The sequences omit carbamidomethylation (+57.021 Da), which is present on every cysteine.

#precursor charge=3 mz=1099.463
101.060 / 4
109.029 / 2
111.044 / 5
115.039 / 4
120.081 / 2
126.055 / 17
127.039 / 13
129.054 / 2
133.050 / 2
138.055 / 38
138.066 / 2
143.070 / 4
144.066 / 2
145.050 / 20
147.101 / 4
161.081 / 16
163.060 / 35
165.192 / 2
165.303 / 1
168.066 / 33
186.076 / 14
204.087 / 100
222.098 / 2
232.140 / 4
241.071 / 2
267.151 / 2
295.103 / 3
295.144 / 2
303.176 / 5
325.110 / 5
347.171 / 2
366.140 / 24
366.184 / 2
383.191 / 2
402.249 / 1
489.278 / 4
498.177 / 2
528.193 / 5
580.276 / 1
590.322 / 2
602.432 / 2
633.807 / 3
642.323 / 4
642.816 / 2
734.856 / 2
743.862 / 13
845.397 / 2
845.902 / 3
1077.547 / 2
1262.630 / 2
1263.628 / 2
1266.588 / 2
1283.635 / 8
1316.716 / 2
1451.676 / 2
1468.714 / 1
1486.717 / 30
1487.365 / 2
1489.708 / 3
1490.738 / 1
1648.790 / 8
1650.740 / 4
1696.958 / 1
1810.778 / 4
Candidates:
1) FFDGLNTSVAGR with an N-glycan of about 2013 Da, composition not settled	fairly confident
Measured neutral mass: 3295.367 Da
Peak annotations:
120.081,imm F
138.055,HexNAc fragment oxonium
144.066,HexNAc fragment oxonium
168.066,HexNAc-2H2O oxonium
186.076,HexNAc-H2O oxonium
204.087,HexNAc oxonium
232.140,y2
267.151,a2
295.144,b2
303.176,y3
366.140,HexHexNAc oxonium
402.249,y4
489.278,y5
528.193,Hex2HexNAc oxonium
580.276,b5
590.322,y6
642.323,Y0++
743.862,Y1++
845.397,Y2++
845.902,Y2++ M+1
1283.635,Y0
1486.717,Y1

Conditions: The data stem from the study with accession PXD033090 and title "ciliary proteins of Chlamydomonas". Taxonomy: Chlamydomonas reinhardtii. Sample conditions: strain: 21gr (CC-1690, mt+); genotype: wild type; material: cilia. The peptides result from digestion with trypsin. Fragment spectra were generated by HCD and measured on Q Exactive HF.